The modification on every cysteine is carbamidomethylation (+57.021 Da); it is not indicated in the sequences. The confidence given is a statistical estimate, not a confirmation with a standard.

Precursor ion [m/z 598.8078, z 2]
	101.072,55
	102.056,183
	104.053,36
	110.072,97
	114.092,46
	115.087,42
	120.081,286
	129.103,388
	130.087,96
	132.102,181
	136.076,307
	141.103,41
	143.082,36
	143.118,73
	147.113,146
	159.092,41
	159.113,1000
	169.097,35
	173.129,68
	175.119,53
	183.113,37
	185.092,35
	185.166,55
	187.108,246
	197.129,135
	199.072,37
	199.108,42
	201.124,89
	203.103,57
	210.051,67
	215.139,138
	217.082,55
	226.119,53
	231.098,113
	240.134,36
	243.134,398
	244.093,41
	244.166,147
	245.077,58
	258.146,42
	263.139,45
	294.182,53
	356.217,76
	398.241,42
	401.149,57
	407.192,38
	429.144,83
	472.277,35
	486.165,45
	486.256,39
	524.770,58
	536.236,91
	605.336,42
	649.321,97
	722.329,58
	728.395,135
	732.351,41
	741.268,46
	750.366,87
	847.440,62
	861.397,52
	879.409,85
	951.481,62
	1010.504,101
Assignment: SVYDKELTEI
Estimated probability: 55%
Measured neutral mass: 1195.601 Da
Interpreted peaks:
	101.072,55 unknown
	102.056,183 immonium E
	104.053,36 unknown
	110.072,97 unknown
	114.092,46 y1-H2O
	115.087,42 unknown
	120.081,286 unknown
	129.103,388 unknown
	130.087,96 unknown
	132.102,181 y1
	136.076,307 immonium Y
	141.103,41 unknown
	143.082,36 unknown
	143.118,73 unknown
	147.113,146 unknown
	159.092,41 unknown
	159.113,1000 a2
	169.097,35 b2-H2O
	173.129,68 unknown
	175.119,53 unknown
	183.113,37 unknown
	185.092,35 unknown
	185.166,55 unknown
	187.108,246 b2
	197.129,135 unknown
	199.072,37 unknown
	199.108,42 unknown
	201.124,89 unknown
	203.103,57 unknown
	210.051,67 unknown
	215.139,138 unknown
	217.082,55 unknown
	226.119,53 unknown
	231.098,113 unknown
	240.134,36 unknown
	243.134,398 y2-H2O
	244.093,41 unknown
	244.166,147 unknown
	245.077,58 unknown
	258.146,42 unknown
	263.139,45 unknown
	294.182,53 unknown
	356.217,76 unknown
	398.241,42 unknown
	401.149,57 unknown
	407.192,38 int(YDK)
	429.144,83 unknown
	472.277,35 int(KELT)
	486.165,45 unknown
	486.256,39 int(DKEL)
	524.770,58 unknown
	536.236,91 int(YDKE)
	605.336,42 unknown
	649.321,97 unknown
	722.329,58 b6
	728.395,135 unknown
	732.351,41 unknown
	741.268,46 unknown
	750.366,87 unknown
	847.440,62 y7
	861.397,52 unknown
	879.409,85 unknown
	951.481,62 unknown
	1010.504,101 y8

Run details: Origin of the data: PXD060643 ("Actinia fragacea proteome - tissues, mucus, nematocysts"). Sample: Actinia fragacea. Sample conditions: extract: SDT buffer protein extract, trypsin digest. The proteins underwent trypsin digestion. Data were collected with HCD fragmentation on Q Exactive HF.